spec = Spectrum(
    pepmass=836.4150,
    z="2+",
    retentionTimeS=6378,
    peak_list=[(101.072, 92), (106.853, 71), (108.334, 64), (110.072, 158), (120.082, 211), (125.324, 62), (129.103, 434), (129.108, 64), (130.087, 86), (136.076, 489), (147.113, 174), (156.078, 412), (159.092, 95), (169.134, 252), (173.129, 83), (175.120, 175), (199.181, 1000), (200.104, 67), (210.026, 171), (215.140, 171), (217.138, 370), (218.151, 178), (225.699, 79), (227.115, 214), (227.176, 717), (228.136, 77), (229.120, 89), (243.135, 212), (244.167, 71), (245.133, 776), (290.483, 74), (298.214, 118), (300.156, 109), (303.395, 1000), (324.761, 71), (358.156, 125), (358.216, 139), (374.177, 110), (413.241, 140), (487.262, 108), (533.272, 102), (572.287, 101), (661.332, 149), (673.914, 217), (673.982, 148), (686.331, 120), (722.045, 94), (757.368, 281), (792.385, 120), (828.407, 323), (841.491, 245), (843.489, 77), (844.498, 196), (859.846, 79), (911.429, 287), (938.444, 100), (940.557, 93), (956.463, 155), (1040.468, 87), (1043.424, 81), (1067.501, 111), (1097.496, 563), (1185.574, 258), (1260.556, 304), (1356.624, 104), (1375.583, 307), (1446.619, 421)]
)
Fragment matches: 101.072 = imm Q | 110.072 = imm H | 156.078 = y1 | 217.138 = a2 | 227.115 = y2 | 245.133 = b2 | 358.156 = y3 | 358.216 = b3 | 374.177 = int MLE | 487.262 = b4 | 572.287 = y5 | 686.331 = y6 | 757.368 = y7 | 828.407 = y8 | 956.463 = y9 | 1067.501 = y10-NH3 | 1185.574 = y11
Top hit: LMLETQQAANTLMAH, probability 99%
Explained intensity: 27% | Bonds covered: 11 of 14 | From protein: MICOS complex subunit Mic60 (Mitofilin, P91928) | Protein positions: 716-730 | Organism: Drosophila melanogaster | Neutral mass: 1670.815 Da | Peptide ends: one end was not made by the enzyme | Order not shown by the fragments: L1-M2, T5-Q6, T11-L12

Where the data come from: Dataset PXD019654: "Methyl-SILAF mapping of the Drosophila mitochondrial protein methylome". This sample is of Drosophila melanogaster origin. Proteins were digested with trypsin. Fragmentation = HCD.